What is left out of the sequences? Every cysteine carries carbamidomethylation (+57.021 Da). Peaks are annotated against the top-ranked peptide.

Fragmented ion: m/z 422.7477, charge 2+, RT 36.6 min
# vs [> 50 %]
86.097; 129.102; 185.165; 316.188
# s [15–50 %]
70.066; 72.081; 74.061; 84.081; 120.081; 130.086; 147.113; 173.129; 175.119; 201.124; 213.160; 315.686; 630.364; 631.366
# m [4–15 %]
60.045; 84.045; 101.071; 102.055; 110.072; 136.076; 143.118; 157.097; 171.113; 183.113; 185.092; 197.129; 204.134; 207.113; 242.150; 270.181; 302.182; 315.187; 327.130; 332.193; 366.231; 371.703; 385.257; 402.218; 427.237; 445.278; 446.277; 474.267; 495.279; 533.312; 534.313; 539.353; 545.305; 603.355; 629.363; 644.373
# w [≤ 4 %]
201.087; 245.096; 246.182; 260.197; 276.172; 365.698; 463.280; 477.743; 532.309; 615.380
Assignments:
  86.097 Imm-L/I
  173.129 a(2)
  72.081 Imm-V
  201.124 b(2)
  175.119 y(1)
  74.061 a(1)
  644.373 y(6)
  545.305 y(5)
  183.113 b(2)-H2O
  474.267 y(4)
  270.181 internal VVA
  242.150 internal VAA
Candidates, best first:
1. TVVAALDR (0.95)
Theoretical neutral mass: 843.4814 Da
Mass error: -0.7 ppm
Backbone bonds with an ion: 4 of 7
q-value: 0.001
Source protein: Lysophospholipase, monoglyceride lipase (Esi_0042_0053, D7G0W7)
Position in protein: 344-351
Observed mass: 843.481 Da

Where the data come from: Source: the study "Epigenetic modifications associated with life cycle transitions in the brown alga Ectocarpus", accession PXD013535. This one is from Ectocarpus siliculosus. Conditions of this sample: strain: Ec32; material: histones from isolated nuclei; extract: acid-extracted histones, SDS-PAGE gel band, protease digest. Proteins were cut into peptides with trypsin. These are HCD spectra acquired on Q Exactive HF-X.